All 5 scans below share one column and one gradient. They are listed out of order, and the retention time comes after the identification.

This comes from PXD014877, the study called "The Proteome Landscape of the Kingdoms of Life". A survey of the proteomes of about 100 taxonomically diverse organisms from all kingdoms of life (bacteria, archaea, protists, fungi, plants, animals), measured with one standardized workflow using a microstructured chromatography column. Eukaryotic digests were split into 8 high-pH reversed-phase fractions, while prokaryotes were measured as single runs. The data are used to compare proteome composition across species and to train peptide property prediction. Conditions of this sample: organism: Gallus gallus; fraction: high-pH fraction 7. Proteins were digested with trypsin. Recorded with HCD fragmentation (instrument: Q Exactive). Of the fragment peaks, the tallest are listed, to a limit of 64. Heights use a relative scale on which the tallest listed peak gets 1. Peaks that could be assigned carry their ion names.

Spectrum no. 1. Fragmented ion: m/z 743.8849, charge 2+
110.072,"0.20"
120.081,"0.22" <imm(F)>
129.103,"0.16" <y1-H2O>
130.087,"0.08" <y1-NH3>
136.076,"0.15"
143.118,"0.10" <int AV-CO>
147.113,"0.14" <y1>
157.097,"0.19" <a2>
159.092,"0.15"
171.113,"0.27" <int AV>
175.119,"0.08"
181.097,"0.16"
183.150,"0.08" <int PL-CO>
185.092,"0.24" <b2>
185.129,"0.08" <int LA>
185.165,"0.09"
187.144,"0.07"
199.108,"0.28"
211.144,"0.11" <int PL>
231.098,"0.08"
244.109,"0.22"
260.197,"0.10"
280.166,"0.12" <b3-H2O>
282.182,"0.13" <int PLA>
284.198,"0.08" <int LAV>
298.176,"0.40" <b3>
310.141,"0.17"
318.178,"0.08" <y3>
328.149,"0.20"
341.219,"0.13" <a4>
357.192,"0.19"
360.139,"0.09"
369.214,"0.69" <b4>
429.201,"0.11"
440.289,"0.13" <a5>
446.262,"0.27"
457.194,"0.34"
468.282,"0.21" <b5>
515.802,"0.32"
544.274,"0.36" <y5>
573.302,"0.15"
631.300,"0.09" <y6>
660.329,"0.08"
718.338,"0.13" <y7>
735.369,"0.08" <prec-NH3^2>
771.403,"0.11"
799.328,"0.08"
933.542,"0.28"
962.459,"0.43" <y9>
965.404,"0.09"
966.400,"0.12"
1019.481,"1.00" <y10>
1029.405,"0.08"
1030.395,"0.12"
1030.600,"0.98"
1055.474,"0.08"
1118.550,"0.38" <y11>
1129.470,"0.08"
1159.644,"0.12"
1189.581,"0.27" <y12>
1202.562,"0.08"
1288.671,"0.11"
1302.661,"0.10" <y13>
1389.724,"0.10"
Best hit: SPLAVGPFSSPEGNK, 90%
Recorded at 111.7 min

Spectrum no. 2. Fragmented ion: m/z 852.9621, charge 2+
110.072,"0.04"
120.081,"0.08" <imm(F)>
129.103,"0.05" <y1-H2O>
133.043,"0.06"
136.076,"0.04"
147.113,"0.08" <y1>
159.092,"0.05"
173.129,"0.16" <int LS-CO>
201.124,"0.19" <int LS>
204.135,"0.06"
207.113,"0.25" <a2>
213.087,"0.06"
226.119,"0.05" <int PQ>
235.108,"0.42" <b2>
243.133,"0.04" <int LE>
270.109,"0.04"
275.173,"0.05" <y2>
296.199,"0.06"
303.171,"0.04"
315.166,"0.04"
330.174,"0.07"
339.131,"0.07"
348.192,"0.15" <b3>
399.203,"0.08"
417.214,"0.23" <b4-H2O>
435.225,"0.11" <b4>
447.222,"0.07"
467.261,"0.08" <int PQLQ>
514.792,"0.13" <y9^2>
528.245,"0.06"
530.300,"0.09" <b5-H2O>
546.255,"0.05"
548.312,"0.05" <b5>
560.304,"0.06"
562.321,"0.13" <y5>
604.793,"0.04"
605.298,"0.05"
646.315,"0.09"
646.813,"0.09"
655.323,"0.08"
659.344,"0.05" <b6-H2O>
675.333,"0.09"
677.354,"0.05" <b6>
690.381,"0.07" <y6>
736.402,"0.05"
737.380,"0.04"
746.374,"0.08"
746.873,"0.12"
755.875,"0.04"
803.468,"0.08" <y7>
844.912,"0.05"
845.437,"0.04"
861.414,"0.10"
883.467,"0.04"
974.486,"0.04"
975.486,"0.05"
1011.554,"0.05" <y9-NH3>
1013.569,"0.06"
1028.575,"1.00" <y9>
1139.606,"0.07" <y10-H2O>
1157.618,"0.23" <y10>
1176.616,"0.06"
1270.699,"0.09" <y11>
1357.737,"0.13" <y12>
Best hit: SFLSLEPQLQSTVQK, 99%
Recorded at 146.8 min

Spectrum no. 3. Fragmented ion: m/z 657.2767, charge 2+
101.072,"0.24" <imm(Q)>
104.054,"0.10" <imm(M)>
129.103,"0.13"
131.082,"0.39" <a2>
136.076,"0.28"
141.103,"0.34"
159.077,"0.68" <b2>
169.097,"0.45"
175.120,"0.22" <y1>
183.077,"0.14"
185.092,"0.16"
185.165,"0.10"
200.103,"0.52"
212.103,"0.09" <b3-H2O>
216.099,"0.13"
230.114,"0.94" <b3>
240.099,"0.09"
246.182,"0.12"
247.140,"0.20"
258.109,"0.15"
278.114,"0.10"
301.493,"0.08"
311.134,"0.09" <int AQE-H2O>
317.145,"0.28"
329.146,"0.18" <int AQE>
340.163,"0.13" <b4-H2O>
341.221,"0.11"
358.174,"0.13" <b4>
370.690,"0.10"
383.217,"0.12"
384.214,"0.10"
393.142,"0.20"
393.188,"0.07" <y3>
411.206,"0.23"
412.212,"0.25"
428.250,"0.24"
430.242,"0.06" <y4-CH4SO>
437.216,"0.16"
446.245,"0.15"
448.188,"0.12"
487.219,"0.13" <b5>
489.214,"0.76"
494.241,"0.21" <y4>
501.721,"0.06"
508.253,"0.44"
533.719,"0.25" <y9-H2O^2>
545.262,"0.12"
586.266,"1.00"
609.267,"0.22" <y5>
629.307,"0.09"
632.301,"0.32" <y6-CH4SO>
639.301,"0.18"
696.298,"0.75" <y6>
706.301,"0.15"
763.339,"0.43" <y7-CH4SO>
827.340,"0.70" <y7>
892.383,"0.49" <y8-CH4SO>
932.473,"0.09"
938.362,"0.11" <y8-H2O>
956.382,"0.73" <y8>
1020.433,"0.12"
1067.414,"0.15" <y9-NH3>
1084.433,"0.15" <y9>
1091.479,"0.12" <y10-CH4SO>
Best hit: SAAQEMSDTAM[+15.9949]R, 99%
Recorded at 37.0 min

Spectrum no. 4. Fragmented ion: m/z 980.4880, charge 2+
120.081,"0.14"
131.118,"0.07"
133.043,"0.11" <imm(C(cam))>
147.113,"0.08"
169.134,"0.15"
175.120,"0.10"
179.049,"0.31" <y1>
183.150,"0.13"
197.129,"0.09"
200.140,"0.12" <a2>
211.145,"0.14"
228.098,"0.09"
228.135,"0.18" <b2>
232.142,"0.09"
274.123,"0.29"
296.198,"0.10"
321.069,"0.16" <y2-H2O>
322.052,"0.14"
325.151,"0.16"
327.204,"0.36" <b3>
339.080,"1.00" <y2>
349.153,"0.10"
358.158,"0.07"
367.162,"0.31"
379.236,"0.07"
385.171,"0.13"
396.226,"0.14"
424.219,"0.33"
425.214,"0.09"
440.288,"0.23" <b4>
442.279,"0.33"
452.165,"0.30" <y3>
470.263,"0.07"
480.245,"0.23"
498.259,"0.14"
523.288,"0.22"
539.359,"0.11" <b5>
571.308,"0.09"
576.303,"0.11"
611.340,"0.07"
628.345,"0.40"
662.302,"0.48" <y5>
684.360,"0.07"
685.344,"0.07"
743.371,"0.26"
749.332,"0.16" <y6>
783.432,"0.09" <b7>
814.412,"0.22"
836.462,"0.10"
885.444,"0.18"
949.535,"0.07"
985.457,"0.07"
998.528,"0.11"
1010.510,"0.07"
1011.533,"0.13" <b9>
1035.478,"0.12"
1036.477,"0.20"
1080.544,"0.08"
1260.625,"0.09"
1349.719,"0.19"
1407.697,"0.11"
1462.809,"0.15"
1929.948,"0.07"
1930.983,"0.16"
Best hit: NLVLVDELDSLSPILC[+57.0215]C[+57.0215], 99%
Recorded at 175.7 min

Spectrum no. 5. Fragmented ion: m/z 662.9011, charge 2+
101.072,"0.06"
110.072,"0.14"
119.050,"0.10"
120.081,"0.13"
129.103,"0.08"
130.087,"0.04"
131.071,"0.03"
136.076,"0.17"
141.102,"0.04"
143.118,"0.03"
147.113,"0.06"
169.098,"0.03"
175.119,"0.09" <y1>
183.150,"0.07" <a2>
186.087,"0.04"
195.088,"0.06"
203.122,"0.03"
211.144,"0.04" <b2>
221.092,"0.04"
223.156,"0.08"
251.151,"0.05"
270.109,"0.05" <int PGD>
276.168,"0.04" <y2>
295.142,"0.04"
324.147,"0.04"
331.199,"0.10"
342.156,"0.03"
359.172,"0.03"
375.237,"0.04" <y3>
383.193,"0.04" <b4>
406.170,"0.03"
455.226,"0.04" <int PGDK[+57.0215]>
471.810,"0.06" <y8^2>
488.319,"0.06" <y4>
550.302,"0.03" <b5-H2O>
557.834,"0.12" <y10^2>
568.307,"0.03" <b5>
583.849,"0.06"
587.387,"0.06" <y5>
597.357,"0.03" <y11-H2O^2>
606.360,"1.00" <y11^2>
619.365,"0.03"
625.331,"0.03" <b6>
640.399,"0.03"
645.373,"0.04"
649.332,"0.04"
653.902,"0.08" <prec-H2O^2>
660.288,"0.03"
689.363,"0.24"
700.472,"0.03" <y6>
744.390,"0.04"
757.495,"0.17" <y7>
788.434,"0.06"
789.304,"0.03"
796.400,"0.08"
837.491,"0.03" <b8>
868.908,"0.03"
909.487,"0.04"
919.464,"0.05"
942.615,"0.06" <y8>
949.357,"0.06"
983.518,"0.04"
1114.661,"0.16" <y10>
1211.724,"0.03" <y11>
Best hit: LPGDK[+57.0215]GLVLVTR, 90%
Recorded at 98.5 min